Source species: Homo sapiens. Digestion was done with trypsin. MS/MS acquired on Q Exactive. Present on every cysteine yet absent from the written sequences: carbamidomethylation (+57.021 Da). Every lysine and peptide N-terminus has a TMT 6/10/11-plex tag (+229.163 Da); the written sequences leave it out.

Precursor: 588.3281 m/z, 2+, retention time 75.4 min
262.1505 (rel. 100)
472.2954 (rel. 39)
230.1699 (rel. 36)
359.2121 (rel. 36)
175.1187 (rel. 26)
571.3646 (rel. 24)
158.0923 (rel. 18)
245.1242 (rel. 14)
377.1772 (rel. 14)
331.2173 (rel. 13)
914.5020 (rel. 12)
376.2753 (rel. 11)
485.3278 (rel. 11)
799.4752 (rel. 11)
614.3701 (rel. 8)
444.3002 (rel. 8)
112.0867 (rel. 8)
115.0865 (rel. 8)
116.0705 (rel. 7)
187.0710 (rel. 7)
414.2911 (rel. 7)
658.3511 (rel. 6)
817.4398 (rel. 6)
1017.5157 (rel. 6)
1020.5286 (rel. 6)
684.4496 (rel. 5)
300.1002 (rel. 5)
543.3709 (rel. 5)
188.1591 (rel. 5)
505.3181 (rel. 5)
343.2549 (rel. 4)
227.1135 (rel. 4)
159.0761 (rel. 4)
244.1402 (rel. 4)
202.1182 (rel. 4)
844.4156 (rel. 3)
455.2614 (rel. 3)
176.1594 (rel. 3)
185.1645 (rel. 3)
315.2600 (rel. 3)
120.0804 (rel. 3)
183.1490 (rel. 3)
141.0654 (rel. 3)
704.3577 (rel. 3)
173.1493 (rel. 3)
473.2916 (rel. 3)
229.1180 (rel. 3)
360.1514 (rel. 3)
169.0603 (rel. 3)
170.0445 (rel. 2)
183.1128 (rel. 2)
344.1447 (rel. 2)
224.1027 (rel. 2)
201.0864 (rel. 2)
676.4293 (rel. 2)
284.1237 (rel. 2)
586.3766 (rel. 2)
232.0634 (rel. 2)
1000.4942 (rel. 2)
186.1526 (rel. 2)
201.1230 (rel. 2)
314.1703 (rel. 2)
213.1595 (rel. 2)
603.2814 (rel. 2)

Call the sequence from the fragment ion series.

Converting the precursor at m/z 588.3281 (2+) to neutral mass gives 1174.642 Da.

Take water plus a proton (19.018) as the start and read the y series from the C-terminus:
y1 175.1187: +156.1009 = R
y2 262.1505: +87.0318 = S
y3 377.1772: +115.0267 = tentatively D
y? 704.3577: +327.1805 = a stretch that the mass alone does not identify
y? 817.4398: +113.0821 = L/I
End of the y ladder to MH+: 358.21 = E with the terminal +229.16

b series, N-terminal residue first, counted from a proton (1.007):
b1 359.2121: +358.2048 = E with the terminal +229.16
b2 472.2954: +113.0833 = L/I
b3 571.3646: +99.0692 = V
b4 684.4496: +113.0850 = L/I
b5 799.4752: +115.0256 = D
b6 914.5020: +115.0268 = tentatively D
Last b ion to whole peptide (MH+, less water): 243.14 = possibly R + S

These singly charged ions give only part of the sequence: ELVLD[gap 115.0268]SR. Read L as L or I.

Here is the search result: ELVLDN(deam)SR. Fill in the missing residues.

- N(deam): calculated 115.027, observed 115.0268
The whole peptide comes to 1174.640 Da, against 1174.642 measured.

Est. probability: 0.99
Peaks accounted for: y2 = 262.1505 | b2 = 472.2954 | cleaved tag = 230.1699 | b1 = 359.2121 | y1 = 175.1187 | b3 = 571.3646 | y1-17 = 158.0923 | y2-17 = 245.1242 | y3 = 377.1772 | a1 = 331.2173 | b6 = 914.5020 | b5 = 799.4752 | a2 = 444.3002 | immonium R-17 = 112.0867 | y7 = 817.4398 | b4 = 684.4496 | a3 = 543.3709 | y2-18 = 244.1402 | internal LV-28 = 185.1645 | y6 = 704.3577 | internal LD = 229.1180 | y3-17 = 360.1514 | internal LDN(deam) = 344.1447 | internal LD-28 = 201.1230 | internal LV = 213.1595